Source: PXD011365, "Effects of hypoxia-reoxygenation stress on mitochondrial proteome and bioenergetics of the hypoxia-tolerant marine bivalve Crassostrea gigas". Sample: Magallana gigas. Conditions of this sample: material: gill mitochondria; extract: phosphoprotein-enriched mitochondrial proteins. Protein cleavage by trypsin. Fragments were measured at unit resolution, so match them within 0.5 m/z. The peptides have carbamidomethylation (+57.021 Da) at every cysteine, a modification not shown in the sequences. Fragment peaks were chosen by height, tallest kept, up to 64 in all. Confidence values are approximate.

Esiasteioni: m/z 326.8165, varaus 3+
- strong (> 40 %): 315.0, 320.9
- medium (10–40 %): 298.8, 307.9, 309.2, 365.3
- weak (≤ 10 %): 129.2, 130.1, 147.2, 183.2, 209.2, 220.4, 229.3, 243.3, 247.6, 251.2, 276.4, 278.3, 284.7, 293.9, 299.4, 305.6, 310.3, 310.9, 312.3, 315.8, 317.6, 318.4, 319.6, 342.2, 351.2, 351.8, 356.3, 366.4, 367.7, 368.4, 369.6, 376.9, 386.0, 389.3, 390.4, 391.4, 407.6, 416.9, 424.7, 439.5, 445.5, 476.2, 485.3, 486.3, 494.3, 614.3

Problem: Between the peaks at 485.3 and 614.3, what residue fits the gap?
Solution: The residue mass of glutamate (E) is 129.0, which matches the gap of 129.0.

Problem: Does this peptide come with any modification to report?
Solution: Modifications to report: none.

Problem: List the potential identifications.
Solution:
  AHFEESMK 99%

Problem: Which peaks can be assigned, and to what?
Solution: y1 (147.2), y3^2 (183.2), b2 (209.2), b4^2 (243.3), y2 (278.3), b5-H2O^2 (298.8), b5^2 (307.9), p-H2O^3 (320.9), b6^2 (351.2), y3 (365.3), y3+i (366.4), y4-H2O (476.2), b4 (485.3), b4+i (486.3), y4 (494.3), b5 (614.3)

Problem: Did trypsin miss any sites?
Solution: None.